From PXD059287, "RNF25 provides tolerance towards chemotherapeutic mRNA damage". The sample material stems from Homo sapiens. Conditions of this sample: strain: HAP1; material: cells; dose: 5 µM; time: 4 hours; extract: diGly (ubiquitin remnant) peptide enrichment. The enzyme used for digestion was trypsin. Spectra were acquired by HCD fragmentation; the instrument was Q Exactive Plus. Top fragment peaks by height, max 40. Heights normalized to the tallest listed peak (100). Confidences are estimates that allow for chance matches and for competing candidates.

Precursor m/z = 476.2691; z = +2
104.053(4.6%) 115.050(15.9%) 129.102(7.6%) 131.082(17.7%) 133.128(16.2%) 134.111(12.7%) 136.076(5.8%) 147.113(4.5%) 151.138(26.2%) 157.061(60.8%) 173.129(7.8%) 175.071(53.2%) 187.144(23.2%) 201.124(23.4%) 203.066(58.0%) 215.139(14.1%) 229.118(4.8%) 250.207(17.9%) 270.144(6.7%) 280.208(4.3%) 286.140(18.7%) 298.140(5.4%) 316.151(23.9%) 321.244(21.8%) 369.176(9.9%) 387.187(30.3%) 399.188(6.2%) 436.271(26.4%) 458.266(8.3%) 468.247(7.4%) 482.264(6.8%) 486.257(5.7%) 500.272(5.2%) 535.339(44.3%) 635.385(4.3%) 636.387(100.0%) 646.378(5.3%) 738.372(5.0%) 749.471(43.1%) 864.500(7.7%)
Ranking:
  SDLTVDAVK(+4)	almost certain
Mods: a SILAC label on K9
Molecular formula: C40H66[2H]4N10O16
Theoretical neutral mass: 950.5222 Da
From protein: RRP12-like protein (RRP12, Q5JTH9)
Protein positions: 49-57
Observed mass: 950.524 Da
Residues whose order the peaks leave open: none
Marked peaks: 133.13 -> y_1-H2O; 134.11 -> y_1-NH3; 151.14 -> y_1; 173.13 -> internal TV-CO; 175.07 -> a_2; 187.14 -> internal LT-CO; 201.12 -> internal TV; 203.07 -> b_2; 215.14 -> internal LT; 229.12 -> internal DL; 250.21 -> y_2; 286.14 -> internal VDA; 298.14 -> b_3-H2O; 316.15 -> b_3; 321.24 -> y_3; 387.19 -> internal TVDA; 399.19 -> b_4-H2O; 436.27 -> y_4; 535.34 -> y_5; 636.39 -> y_6; 749.47 -> y_7; 864.50 -> y_8